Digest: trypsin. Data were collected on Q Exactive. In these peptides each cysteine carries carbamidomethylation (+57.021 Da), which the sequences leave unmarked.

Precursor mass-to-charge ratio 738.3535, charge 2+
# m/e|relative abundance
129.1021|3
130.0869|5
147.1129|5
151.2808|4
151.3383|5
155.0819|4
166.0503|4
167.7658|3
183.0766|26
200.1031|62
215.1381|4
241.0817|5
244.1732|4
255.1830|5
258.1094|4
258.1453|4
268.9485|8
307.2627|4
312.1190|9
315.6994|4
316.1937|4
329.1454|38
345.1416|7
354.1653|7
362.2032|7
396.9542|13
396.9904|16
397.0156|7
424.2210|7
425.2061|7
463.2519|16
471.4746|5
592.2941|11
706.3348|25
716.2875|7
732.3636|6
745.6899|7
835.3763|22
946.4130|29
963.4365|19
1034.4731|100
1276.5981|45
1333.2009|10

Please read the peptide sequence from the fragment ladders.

For the precursor at m/z 738.3535 in charge state 2+, the neutral mass is 1474.692 Da.

y series | from C-terminus | start H2O + H+ (19.018):
y1 147.1129: +128.0951 = K
y3 362.2032: +215.0903 = a gap consistent with N + T, or Q + S
y4 463.2519: +101.0487 = T
y5 592.2941: +129.0422 = E
y6 706.3348: +114.0407 = N
y7 835.3763: +129.0415 = E
y8 963.4365: +128.0602 = Q
y9 1034.4731: +71.0366 = A
y11 1276.5981: +242.1250 = a gap consistent with E + L/I, or K + N
Final y -> MH+: 199.10 = a gap consistent with A + Q

The b ladder begins at 1.007 (a proton) and is read from the N-terminus:
b2 200.1031: +199.0958 = a gap consistent with A + Q
b3 329.1454: +129.0423 = E

Between the cleavages of b 329.1454 and y 1034.4731, by the precursor mass: 113.09 = L/I

So far the sequence reads [gap 199.0958]ELAQENET[gap 215.0903]K, with masses in place of the unread parts. I and L are not distinguished.

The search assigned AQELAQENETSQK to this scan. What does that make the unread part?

199.0958 Da is AQ, whose residues add up to 199.096.
215.0903 Da is SQ, whose residues add up to 215.091.
Its calculated mass is 1474.690 Da, and the precursor gives 1474.692.

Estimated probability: 0.99
Peak assignments:
mz,ion
129.1021,y1-H2O
130.0869,y1-NH3
147.1129,y1
183.0766,b2-NH3
200.1031,b2
258.1094,internal-QE
258.1453,y2-NH3
312.1190,b3-NH3
329.1454,b3
345.1416,internal-NET
362.2032,y3
424.2210,b4-H2O
425.2061,b4-NH3
463.2519,y4
592.2941,y5
706.3348,y6
835.3763,y7
946.4130,y8-NH3
963.4365,y8
1034.4731,y9
1276.5981,y11